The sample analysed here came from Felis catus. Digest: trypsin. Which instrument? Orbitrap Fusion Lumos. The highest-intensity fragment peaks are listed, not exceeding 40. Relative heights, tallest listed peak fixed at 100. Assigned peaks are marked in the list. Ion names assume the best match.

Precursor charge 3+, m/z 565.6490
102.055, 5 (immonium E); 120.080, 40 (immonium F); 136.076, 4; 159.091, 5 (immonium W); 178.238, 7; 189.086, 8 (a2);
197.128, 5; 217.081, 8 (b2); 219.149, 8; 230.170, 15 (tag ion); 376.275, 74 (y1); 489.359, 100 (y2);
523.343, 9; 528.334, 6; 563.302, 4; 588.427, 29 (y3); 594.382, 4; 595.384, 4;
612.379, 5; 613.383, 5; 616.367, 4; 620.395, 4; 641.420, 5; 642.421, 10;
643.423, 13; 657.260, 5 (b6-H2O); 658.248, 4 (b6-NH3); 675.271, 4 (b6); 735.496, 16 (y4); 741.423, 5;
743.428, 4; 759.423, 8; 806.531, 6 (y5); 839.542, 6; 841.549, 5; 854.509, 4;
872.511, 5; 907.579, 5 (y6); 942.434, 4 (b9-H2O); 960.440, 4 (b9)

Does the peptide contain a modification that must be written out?
Yes (a TMT 6/10/11-plex tag on K13).

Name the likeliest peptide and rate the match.
SEGNTWLTAFVLK[+229.1629]
ID confidence: 99%

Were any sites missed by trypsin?
Zero missed sites.

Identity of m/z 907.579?
You are looking at y6 at m/z 907.579, which corresponds to the last 6 residues (TAFVLK), charge 1+.